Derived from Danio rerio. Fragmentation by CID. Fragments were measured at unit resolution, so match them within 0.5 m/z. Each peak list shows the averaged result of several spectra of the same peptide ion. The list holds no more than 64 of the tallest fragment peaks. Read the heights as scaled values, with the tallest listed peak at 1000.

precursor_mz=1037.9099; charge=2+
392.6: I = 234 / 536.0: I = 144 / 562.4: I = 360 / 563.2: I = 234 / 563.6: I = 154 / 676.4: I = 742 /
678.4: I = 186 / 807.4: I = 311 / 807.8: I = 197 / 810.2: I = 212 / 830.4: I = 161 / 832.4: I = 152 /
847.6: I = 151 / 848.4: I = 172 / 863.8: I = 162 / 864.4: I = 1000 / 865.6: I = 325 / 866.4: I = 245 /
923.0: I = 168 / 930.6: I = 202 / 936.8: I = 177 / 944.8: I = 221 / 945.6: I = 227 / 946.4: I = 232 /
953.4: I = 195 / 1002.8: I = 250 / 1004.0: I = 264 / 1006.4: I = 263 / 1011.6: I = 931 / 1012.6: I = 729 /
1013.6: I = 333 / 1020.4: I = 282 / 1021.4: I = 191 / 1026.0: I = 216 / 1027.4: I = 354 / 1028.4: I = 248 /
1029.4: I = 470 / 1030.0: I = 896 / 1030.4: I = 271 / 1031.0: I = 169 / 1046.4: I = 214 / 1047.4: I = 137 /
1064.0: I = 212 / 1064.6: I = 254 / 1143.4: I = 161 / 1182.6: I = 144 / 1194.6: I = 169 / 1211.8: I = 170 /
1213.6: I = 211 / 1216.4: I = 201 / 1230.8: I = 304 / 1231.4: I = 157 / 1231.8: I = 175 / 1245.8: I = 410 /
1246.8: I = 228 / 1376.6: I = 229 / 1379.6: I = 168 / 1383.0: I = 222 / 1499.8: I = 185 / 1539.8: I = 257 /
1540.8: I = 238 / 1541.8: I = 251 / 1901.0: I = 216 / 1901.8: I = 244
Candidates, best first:
1. GEYADYMSM(ox)FGMNNC(cam)IR, almost certain
Mods: oxidation on M9 and carbamidomethylation on C15
Explained intensity: 44%
Stretches of unproven order: G1-Y3, A4-D5, S8-M9, N14-I16
Peaks accounted for:
* 562.4 = y4
* 676.4 = y5
* 807.4 = y6
* 830.4 = b7
* 863.8 = y14++
* 864.4 = y7
* 865.6 = y7 iso1
* 1011.6 = y8
* 1012.6 = y8 iso1
* 1029.4 = precursor-H2O++
* 1046.4 = b9-H2O
* 1047.4 = b9-H2O iso1
* 1064.6 = b9
* 1211.8 = b10
* 1245.8 = y10
* 1246.8 = y10 iso1
* 1376.6 = y11
* 1539.8 = y12
* 1540.8 = y12 iso1
* 1901.0 = b16
* 1901.8 = b16 iso1